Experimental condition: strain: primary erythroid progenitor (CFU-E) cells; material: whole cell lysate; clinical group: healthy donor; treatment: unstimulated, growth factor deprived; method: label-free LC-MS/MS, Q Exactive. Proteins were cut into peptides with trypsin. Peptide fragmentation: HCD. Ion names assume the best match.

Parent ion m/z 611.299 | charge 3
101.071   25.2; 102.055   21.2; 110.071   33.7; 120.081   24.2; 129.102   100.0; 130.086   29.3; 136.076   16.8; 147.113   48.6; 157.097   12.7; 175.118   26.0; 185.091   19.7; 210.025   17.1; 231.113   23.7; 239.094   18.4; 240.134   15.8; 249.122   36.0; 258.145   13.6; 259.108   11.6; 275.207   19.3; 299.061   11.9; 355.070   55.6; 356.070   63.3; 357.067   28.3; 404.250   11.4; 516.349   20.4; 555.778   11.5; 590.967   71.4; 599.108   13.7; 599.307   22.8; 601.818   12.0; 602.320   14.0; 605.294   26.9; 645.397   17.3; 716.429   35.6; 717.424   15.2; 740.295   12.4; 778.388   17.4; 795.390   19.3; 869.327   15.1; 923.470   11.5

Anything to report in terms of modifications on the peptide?
No.

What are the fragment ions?
147.11 -> y1, 275.21 -> y2, 516.35 -> y4, 645.40 -> y5, 716.43 -> y6, 601.82 -> y10++, 778.39 -> y13++, 129.10 -> y1-H2O, 130.09 -> y1-NH3, 259.11 -> b2-H2O, 740.30 -> b6-H2O, 102.06 -> a1, 249.12 -> a2, 605.29 -> parent-H2O+++, 101.07 -> imm(Q), 110.07 -> imm(H), 120.08 -> imm(F), 602.32 -> y10++ isotope

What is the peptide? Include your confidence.
EFTDHQETQAELQKK, 0.99